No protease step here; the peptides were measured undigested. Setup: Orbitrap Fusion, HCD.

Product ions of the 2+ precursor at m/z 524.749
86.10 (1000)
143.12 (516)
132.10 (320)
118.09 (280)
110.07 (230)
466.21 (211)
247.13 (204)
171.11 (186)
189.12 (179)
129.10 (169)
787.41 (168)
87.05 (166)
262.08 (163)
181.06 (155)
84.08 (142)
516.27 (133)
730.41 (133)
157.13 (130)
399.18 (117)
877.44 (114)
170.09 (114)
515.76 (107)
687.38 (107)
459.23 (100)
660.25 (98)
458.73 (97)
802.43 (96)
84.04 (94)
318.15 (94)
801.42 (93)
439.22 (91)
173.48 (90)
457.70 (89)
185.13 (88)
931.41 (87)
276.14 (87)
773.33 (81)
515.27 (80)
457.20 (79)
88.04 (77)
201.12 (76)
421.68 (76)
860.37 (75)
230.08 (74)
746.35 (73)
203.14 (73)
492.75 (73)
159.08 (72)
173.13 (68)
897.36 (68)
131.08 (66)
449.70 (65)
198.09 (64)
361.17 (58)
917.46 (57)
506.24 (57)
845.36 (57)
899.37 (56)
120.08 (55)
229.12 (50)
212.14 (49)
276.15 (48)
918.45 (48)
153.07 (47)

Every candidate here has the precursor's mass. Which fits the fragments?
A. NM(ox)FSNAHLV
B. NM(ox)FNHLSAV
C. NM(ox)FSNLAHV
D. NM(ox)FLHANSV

NM(ox)FNHLSAV, candidate B. The number of matched b and y ions is 5 for A, 10 for B, 5 for C and 5 for D.

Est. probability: 0.99
Ions assigned:
- imm L/I, 86.10
- a1, 87.05
- imm H, 110.07
- y1, 118.09
- imm F, 120.08
- y2, 189.12
- b2-CH4SO, 198.09
- b2, 262.08
- y3, 276.15
- int(FNH), 399.18
- b7-H2O²⁺, 421.68
- b8-H2O²⁺, 457.20
- b8²⁺, 466.21
- p-CH4SO²⁺, 492.75
- b5, 660.25
- b6, 773.33
- y7, 787.41
- b7, 860.37
- b8, 931.41
Probably mixed in: GLM(ox)KQLNDL, charge 2, m/z 524.28; its peaks: y1 132.10, b2 171.11, y2 247.13, b3 318.15, y3 361.17, b6 687.38, y6 730.41, b7 801.42, y7 877.44